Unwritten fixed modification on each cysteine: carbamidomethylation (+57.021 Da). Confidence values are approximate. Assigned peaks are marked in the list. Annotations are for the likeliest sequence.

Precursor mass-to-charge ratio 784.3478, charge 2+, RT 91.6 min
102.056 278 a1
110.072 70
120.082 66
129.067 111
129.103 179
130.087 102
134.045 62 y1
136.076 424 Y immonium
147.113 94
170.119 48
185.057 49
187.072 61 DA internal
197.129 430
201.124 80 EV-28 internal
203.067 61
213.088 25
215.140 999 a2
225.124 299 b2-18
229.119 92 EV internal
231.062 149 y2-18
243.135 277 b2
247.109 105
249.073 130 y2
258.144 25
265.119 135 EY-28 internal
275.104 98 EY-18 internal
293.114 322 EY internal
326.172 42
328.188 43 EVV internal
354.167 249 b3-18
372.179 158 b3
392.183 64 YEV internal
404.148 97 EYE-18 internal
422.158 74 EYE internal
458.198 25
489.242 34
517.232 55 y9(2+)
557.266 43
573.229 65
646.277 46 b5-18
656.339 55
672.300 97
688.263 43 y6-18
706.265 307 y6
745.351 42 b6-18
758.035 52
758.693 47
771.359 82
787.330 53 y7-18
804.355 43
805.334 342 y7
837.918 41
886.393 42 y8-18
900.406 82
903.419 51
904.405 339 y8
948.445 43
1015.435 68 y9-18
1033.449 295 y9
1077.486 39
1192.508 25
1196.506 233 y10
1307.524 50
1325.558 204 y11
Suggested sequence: EIEYEVVRDADDN[+0.9840] - 99%
Mods: deamidation on N13
Error: +8.0 ppm
Matched intensity: 73%
From protein: Carbamoyl-phosphate synthase [ammonia], mitochondrial (CPS1, P31327)
Taxon: Homo sapiens
Measured neutral mass: 1566.681 Da
Order not shown by the fragments: E1-I2, R8-D11

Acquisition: Source species: Homo sapiens. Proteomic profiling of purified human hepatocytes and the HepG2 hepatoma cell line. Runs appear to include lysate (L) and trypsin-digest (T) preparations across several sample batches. Sample details: method: Q Exactive, LC-MS/MS. Acquired with HCD fragmentation.